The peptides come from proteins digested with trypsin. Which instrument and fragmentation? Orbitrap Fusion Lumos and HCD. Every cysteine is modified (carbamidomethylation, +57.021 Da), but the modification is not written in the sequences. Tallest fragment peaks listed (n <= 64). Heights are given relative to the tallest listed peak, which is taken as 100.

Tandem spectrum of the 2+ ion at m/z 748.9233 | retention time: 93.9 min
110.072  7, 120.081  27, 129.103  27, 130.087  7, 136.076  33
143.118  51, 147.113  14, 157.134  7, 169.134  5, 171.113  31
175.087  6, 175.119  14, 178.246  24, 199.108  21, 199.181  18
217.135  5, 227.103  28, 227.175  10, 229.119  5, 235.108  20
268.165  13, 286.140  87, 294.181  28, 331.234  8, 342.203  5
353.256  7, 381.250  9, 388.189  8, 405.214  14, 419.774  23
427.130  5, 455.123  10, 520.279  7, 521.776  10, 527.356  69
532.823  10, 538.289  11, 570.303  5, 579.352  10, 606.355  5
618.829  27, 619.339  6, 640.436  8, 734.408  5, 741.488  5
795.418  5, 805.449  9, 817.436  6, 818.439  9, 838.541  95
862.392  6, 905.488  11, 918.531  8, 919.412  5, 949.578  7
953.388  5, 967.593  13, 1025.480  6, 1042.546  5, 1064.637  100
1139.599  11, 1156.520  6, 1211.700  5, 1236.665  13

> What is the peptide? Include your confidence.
{"GIDFPEPTLPVAIK": "99%"}

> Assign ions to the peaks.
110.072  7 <unassigned>, 120.081  27 <immonium F>, 129.103  27 <y1-H2O>, 130.087  7 <y1-NH3>, 136.076  33 <unassigned>
143.118  51 <a2>, 147.113  14 <y1>, 157.134  7 <unassigned>, 169.134  5 <unassigned>, 171.113  31 <b2>
175.087  6 <unassigned>, 175.119  14 <unassigned>, 178.246  24 <unassigned>, 199.108  21 <int PT>, 199.181  18 <unassigned>
217.135  5 <unassigned>, 227.103  28 <int PE>, 227.175  10 <unassigned>, 229.119  5 <int ID>, 235.108  20 <unassigned>
268.165  13 <int PVA>, 286.140  87 <b3>, 294.181  28 <unassigned>, 331.234  8 <y3>, 342.203  5 <unassigned>
353.256  7 <unassigned>, 381.250  9 <int LPVA>, 388.189  8 <unassigned>, 405.214  14 <unassigned>, 419.774  23 <y8++>
427.130  5 <unassigned>, 455.123  10 <unassigned>, 520.279  7 <unassigned>, 521.776  10 <unassigned>, 527.356  69 <y5>
532.823  10 <y10++>, 538.289  11 <int PEPTL>, 570.303  5 <unassigned>, 579.352  10 <int PTLPVA>, 606.355  5 <y11++>
618.829  27 <unassigned>, 619.339  6 <unassigned>, 640.436  8 <y6>, 734.408  5 <unassigned>, 741.488  5 <y7>
795.418  5 <unassigned>, 805.449  9 <unassigned>, 817.436  6 <unassigned>, 818.439  9 <unassigned>, 838.541  95 <y8>
862.392  6 <unassigned>, 905.488  11 <unassigned>, 918.531  8 <unassigned>, 919.412  5 <unassigned>, 949.578  7 <y9-H2O>
953.388  5 <unassigned>, 967.593  13 <unassigned>, 1025.480  6 <unassigned>, 1042.546  5 <unassigned>, 1064.637  100 <y10>
1139.599  11 <unassigned>, 1156.520  6 <unassigned>, 1211.700  5 <y11>, 1236.665  13 <unassigned>